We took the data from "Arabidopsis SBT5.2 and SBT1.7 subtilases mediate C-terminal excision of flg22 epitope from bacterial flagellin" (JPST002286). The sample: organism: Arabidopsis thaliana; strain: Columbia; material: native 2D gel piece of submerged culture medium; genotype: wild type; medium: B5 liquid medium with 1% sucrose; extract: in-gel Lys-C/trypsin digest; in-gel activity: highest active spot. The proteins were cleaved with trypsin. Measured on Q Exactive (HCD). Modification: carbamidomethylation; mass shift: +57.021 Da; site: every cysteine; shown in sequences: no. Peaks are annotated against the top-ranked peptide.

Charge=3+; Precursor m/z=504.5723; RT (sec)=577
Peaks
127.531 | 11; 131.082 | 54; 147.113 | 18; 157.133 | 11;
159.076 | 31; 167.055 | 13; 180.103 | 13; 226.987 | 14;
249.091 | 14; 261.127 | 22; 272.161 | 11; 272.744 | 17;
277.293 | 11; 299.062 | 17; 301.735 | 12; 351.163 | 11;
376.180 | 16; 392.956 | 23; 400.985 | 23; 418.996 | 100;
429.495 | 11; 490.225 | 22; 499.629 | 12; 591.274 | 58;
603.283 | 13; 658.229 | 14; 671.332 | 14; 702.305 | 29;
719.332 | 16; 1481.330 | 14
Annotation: 147.113 -> y(1) | 376.180 -> y(3) | 490.225 -> y(4) | 591.274 -> y(5) | 719.332 -> y(6) | 159.076 -> b(2) | 272.161 -> b(3) | 702.305 -> y(6)-NH3 | 351.163 -> y(6)-H2O(2+) | 603.283 -> b(6)-H2O | 131.082 -> a(2) | 249.091 -> int M[+15.9949]T | 261.127 -> int IM[+15.9949]
Potential peptides:
1. SAIM[+15.9949]TTATQTNNDK [99%]
Chemical formula: C59H102N18O26S | Mass error: +1.1 ppm | Backbone bonds with an ion: 7 of 13 | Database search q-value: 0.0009